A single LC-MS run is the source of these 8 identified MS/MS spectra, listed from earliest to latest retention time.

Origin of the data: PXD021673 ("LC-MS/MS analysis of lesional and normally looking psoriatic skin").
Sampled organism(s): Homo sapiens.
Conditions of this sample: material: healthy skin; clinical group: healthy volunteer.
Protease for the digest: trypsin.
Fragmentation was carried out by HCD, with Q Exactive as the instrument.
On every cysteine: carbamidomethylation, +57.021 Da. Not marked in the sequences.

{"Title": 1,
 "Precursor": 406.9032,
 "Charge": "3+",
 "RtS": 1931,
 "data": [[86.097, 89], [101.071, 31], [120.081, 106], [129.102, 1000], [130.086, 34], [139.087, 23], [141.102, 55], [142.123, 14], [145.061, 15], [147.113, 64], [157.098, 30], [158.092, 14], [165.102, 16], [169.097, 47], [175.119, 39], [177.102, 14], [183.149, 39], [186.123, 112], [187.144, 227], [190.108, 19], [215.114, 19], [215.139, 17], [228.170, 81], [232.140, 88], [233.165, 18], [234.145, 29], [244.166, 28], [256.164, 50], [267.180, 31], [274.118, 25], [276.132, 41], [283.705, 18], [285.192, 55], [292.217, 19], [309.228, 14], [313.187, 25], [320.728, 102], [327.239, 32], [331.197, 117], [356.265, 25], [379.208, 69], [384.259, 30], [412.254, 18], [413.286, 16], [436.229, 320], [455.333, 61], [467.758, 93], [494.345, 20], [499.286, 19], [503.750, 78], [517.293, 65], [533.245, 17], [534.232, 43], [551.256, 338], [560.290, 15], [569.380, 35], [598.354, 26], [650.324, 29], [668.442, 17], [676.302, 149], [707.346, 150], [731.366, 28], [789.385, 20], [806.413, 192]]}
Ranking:
1. KIAKAGQEFAR | 90%
Explained peaks: 86.097 (imm(L/I)), 101.071 (imm(Q)), 120.081 (imm(F)), 158.092 (y1-NH3), 175.119 (y1), 285.192 (b6 2+), 494.345 (b5-H2O), 569.380 (b6), 650.324 (y5), 707.346 (y6)

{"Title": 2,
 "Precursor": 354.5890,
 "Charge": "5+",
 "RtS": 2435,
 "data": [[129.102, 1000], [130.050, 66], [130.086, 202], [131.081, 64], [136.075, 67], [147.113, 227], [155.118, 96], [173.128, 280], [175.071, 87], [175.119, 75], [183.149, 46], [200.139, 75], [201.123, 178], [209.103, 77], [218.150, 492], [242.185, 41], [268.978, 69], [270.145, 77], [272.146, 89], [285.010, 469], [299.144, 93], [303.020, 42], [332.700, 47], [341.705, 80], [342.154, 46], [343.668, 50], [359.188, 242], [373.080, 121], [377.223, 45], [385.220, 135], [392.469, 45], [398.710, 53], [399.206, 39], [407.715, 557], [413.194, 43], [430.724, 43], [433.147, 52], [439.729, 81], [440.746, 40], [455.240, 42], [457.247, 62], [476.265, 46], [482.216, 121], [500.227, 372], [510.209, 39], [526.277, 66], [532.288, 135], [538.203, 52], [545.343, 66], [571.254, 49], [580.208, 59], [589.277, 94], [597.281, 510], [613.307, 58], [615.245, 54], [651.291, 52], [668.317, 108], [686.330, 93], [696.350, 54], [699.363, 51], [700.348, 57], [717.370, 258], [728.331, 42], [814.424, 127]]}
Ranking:
1. DSAHGFLKVPPRMDAK | 90%
Explained peaks: 129.102 (y1-H2O), 130.086 (y1-NH3), 147.113 (y1), 175.071 (a2), 200.139 (y2-H2O), 201.123 (y2-NH3), 218.150 (y2), 272.146 (y7 3+), 342.154 (int HGF), 359.188 (y6 2+), 398.710 (y7-H2O 2+), 399.206 (y7-NH3 2+), 407.715 (y7 2+), 413.194 (int AHGF), 455.240 (int HGFL), 457.247 (y8 2+), 500.227 (int PRMD), 597.281 (int PPRMD), 615.245 (b6), 668.317 (int PPRMDA), 699.363 (y6-H2O), 700.348 (y6-NH3), 717.370 (y6), 728.331 (b7), 814.424 (y7)

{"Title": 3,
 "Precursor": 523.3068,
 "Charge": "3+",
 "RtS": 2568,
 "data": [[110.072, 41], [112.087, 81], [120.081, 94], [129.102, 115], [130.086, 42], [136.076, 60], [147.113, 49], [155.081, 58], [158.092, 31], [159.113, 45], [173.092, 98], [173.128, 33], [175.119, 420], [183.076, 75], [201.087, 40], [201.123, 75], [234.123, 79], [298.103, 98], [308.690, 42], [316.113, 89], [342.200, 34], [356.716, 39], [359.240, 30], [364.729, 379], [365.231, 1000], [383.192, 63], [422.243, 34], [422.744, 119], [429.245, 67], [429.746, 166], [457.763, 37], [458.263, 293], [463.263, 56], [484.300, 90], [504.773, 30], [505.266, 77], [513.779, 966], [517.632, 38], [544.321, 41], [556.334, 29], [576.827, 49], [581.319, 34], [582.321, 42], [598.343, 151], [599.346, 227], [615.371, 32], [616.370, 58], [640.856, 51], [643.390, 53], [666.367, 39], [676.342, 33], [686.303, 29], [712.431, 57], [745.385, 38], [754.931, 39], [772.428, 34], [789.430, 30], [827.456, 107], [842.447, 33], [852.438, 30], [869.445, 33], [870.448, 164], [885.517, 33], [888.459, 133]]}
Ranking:
1. RRQLELEVQQLR | 90%
Explained peaks: 112.087 (imm(R-NH3)), 158.092 (y1-NH3), 175.119 (y1), 342.200 (b5 2+), 463.263 (b7 2+), 517.632 (prec-NH3 3+), 544.321 (y4), 576.827 (b9 2+), 640.856 (b10 2+), 643.390 (y5), 666.367 (b5-NH3), 772.428 (y6), 885.517 (y7)

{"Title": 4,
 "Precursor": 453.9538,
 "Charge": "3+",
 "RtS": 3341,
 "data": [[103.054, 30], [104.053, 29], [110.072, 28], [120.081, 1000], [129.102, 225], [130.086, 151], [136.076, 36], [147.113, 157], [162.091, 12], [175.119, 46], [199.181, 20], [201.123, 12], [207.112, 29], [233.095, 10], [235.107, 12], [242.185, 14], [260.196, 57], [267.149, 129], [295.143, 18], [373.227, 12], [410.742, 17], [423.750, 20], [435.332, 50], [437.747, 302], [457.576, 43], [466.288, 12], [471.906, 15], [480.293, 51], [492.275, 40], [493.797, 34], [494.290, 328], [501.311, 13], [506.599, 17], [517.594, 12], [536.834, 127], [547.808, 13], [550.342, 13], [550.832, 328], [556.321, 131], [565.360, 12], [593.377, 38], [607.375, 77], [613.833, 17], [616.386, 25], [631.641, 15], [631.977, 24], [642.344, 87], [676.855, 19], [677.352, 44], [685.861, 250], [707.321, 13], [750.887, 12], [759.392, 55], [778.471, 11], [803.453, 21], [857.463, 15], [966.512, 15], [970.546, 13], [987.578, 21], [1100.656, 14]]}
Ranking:
1. RRLGVYELLLK | 99%
Explained peaks: 129.102 (y1-H2O), 130.086 (y1-NH3), 136.076 (imm(Y)), 147.113 (y1), 242.185 (y2-H2O), 260.196 (y2), 373.227 (b6 2+), 437.747 (b7 2+), 466.288 (b4-NH3), 494.290 (b8 2+), 550.832 (b9 2+), 565.360 (b5-NH3), 593.377 (y10-H2O 2+), 607.375 (b10 2+), 778.471 (y6), 857.463 (b7-NH3), 970.546 (b8-NH3), 987.578 (b8), 1100.656 (b9)

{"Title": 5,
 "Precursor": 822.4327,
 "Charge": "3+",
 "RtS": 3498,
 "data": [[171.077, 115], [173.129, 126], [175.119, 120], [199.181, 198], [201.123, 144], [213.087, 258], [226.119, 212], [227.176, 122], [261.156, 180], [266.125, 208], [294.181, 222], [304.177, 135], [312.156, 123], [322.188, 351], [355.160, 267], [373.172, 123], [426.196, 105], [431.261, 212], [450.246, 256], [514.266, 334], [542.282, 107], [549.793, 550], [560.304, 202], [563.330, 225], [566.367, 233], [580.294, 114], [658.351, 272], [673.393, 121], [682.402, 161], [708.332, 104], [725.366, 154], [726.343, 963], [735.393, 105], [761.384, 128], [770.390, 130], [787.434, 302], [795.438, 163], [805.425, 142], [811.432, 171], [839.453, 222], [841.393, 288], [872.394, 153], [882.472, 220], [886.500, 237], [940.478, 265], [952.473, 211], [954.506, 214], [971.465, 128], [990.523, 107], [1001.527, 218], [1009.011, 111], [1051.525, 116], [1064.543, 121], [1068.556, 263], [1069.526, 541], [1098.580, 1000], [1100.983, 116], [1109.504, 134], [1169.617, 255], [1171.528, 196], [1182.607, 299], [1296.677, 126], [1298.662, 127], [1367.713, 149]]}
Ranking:
1. GDISISGPKVNVEAPDVNLEGLGGK | 99%
Explained peaks: 261.156 (y3), 312.156 (int PDV), 355.160 (b4-H2O), 373.172 (b4), 426.196 (int PDVN), 431.261 (y5), 549.793 (y11 2+), 560.304 (y6), 673.393 (y7), 787.434 (y8), 886.500 (y9), 990.523 (y20 2+), 1001.527 (y10), 1009.011 (b20-H2O 2+), 1098.580 (y11), 1169.617 (y12), 1296.677 (b13), 1298.662 (y13), 1367.713 (b14)

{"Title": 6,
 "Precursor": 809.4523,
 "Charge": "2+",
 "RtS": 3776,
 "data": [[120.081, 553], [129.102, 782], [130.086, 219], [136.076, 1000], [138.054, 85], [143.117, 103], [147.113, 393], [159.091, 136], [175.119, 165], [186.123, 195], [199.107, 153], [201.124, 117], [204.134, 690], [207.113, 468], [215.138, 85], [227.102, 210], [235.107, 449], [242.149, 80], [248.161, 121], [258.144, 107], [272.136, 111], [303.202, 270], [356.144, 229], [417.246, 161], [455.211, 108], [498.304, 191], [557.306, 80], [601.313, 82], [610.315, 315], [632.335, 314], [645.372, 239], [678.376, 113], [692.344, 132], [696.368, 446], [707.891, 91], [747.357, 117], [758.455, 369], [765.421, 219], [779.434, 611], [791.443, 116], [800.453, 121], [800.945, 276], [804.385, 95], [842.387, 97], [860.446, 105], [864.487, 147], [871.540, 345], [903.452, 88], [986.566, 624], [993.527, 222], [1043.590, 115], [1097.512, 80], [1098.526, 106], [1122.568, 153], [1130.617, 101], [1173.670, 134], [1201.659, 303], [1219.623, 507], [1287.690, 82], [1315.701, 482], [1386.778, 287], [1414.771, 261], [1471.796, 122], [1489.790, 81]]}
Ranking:
1. RDIIFLLDGSANVGK | 99%
Explained peaks: 120.081 (imm(F)), 129.102 (y1-H2O), 130.086 (y1-NH3), 147.113 (y1), 186.123 (y2-H2O), 204.134 (y2), 272.136 (b2), 303.202 (y3), 417.246 (y4), 498.304 (b4), 557.306 (y6-H2O), 632.335 (y7), 645.372 (b5), 707.891 (b13 2+), 747.357 (y8), 758.455 (b6), 800.453 (prec-H2O 2+), 800.945 (prec-NH3 2+), 860.446 (y9), 871.540 (b7), 986.566 (b8), 1043.590 (b9), 1130.617 (b10), 1173.670 (a11), 1201.659 (b11), 1315.701 (b12), 1386.778 (a13), 1414.771 (b13), 1471.796 (b14)
Looks chimeric with: SFYPEEVSSMVLTK/2 at m/z 808.90, with 235.107 (b2), 248.161 (y2), 765.421 (y7), 864.487 (y8), 993.527 (y9), 1122.568 (y10), 1219.623 (y11)

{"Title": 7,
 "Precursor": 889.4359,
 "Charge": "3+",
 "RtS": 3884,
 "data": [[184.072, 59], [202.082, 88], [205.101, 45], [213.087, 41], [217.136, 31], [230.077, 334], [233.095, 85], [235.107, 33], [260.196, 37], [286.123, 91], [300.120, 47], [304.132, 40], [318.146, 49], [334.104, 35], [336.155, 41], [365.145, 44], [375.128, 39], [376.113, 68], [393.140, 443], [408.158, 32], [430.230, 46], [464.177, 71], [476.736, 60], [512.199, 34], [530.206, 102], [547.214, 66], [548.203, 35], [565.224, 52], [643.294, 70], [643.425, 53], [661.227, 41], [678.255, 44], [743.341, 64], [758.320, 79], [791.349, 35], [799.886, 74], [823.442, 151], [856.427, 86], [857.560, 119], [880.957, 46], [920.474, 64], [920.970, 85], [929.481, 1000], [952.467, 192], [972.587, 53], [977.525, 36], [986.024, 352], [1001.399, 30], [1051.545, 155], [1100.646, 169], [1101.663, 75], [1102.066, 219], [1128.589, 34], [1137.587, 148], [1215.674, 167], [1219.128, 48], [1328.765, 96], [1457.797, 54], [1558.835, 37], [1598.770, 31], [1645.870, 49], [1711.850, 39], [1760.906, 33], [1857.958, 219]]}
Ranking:
1. NDYATMLPDSTEIDQDTINRIIK | 99%
Explained peaks: 202.082 (a2), 205.101 (int TM-CO), 213.087 (int PD), 230.077 (b2), 233.095 (int TM), 235.107 (int YA), 260.196 (y2), 286.123 (int ATM-H2O), 300.120 (int PDS), 304.132 (int ATM), 318.146 (int YAT-H2O), 336.155 (int YAT), 365.145 (a3), 375.128 (b3-H2O), 376.113 (b3-NH3), 393.140 (b3), 464.177 (b4), 530.206 (int PDSTE), 547.214 (b5-H2O), 548.203 (b5-NH3), 565.224 (b5), 643.294 (int PDSTEI), 643.425 (y5), 678.255 (b6-H2O), 791.349 (b7-H2O), 823.442 (y14 2+), 857.560 (y7), 880.957 (y15 2+), 920.474 (y16-H2O 2+), 920.970 (y16-NH3 2+), 929.481 (y16 2+), 972.587 (y8), 986.024 (y17 2+), 1051.545 (y18 2+), 1100.646 (y9), 1102.066 (y19 2+), 1128.589 (y20-H2O 2+), 1137.587 (y20 2+), 1215.674 (y10), 1219.128 (y21 2+), 1328.765 (y11), 1457.797 (y12), 1558.835 (y13), 1645.870 (y14), 1760.906 (y15), 1857.958 (y16)

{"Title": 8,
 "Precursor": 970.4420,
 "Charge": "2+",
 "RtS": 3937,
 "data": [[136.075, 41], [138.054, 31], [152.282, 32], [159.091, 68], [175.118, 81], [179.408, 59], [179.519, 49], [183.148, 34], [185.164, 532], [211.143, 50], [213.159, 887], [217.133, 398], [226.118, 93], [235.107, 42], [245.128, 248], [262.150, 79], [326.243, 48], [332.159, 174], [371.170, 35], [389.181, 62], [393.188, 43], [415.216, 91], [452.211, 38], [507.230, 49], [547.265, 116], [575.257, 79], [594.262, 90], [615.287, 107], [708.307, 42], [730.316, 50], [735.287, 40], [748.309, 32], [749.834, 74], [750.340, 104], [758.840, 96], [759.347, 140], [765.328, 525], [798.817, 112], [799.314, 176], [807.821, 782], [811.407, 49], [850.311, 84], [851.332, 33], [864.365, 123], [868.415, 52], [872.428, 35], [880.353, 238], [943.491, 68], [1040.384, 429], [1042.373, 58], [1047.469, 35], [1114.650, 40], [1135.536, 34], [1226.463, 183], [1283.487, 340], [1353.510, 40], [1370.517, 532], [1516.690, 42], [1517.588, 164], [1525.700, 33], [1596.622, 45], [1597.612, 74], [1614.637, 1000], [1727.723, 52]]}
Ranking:
1. VIIPFSGWCDGNSNMSR | 99%
Explained peaks: 159.091 (imm(W)), 175.118 (y1), 183.148 (int IP-CO), 185.164 (a2), 211.143 (int IP), 213.159 (b2), 217.133 (int PF-CO), 235.107 (int FS), 245.128 (int PF), 262.150 (y2), 326.243 (b3), 332.159 (int PFS), 389.181 (int PFSG), 393.188 (y3), 507.230 (y4), 575.257 (int PFSGW), 594.262 (y5), 708.307 (y6), 735.287 (int PFSGWC), 748.309 (y7-NH3), 765.328 (y7), 798.817 (y14-H2O 2+), 799.314 (y14-NH3 2+), 807.821 (y14 2+), 864.365 (y15 2+), 880.353 (y8), 1040.384 (y9), 1226.463 (y10), 1283.487 (y11), 1370.517 (y12), 1517.588 (y13), 1596.622 (y14-H2O), 1597.612 (y14-NH3), 1614.637 (y14), 1727.723 (y15)